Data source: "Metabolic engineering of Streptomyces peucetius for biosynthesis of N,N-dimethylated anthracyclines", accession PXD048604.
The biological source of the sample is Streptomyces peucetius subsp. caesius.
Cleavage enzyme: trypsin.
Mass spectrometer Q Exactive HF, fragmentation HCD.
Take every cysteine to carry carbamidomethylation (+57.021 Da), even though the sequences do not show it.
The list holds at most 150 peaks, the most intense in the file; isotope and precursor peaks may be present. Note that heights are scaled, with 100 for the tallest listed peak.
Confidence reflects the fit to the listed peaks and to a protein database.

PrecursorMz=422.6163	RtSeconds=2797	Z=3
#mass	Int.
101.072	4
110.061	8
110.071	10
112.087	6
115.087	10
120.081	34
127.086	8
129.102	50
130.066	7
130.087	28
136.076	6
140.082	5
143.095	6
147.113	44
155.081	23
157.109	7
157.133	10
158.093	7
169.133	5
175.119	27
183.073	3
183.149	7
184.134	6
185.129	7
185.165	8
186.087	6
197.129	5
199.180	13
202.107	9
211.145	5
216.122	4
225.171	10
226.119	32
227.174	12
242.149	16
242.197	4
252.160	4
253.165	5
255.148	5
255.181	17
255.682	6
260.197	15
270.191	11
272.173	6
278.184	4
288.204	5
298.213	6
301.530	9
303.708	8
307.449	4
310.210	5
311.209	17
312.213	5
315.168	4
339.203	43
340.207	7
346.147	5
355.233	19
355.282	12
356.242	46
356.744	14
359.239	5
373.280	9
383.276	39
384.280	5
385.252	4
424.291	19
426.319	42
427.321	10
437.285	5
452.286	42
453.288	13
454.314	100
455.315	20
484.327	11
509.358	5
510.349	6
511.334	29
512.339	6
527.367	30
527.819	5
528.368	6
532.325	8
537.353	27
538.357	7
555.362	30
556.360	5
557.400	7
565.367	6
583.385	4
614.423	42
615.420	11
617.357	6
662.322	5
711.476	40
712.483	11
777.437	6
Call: RILATPGALLIK
How sure: near certain
Elemental formula: C59H108N16O14; Calculated mass: 1264.8231 Da; Mass error: +3.1 ppm; Matched intensity: 63%; Order not fixed by the main ion series: R1-I2, A8-L9
Fragment assignments: 147.11 y1, 260.20 y2, 373.28 y3, 557.40 y5, 614.42 y6, 711.48 y7, 356.24 y7++, 270.19 b2, 383.28 b3, 454.31 b4, 555.36 b5, 278.18 b5++, 129.10 y1-H2O, 130.09 y1-NH3, 253.17 b2-NH3, 127.09 b2-NH3++, 437.29 b4-NH3, 537.35 b5-H2O, 242.20 a2, 355.28 a3, 426.32 a4, 527.37 a5, 226.12 int. PGA, 242.15 int. GAL, 298.21 int. ILA, 339.20 int. PGAL, 355.23 int. GALL, 452.29 int. PGALL, 565.37 int. PGALLI, 112.09 R-NH3 immonium, 340.21 int. PGAL isotope, 356.74 y7++ isotope, 384.28 b3 isotope, 427.32 a4 isotope, 453.29 int. PGALL isotope, 455.32 b4 isotope, 528.37 a5 isotope, 538.36 b5-H2O isotope, 712.48 y7 isotope